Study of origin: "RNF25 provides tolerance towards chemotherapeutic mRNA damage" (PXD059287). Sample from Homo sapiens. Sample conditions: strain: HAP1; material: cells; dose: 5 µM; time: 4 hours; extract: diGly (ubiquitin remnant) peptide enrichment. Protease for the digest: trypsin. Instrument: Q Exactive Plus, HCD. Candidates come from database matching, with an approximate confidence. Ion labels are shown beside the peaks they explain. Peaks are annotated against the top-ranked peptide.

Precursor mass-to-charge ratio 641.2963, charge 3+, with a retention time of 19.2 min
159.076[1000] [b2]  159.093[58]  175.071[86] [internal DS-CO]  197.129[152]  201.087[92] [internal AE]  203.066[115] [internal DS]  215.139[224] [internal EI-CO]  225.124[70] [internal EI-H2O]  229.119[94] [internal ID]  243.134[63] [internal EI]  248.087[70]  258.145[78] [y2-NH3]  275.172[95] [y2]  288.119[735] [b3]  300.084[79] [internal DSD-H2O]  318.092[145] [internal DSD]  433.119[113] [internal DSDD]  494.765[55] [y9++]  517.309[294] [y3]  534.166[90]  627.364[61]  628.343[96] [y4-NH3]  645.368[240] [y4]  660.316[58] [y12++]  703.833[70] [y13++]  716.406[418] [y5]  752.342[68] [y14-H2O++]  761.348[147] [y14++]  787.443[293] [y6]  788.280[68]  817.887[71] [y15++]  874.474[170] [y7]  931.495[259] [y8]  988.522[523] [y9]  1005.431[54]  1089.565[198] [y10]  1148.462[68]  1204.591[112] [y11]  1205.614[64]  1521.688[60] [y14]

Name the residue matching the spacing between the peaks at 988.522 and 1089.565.
Gap: 101.043 | Match: threonine (T) | Residue mass: 101.048

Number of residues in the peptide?
Residues: 18.

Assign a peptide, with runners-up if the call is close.
1. SAEIDSDDTGGSAAQK[GG]QK - very strong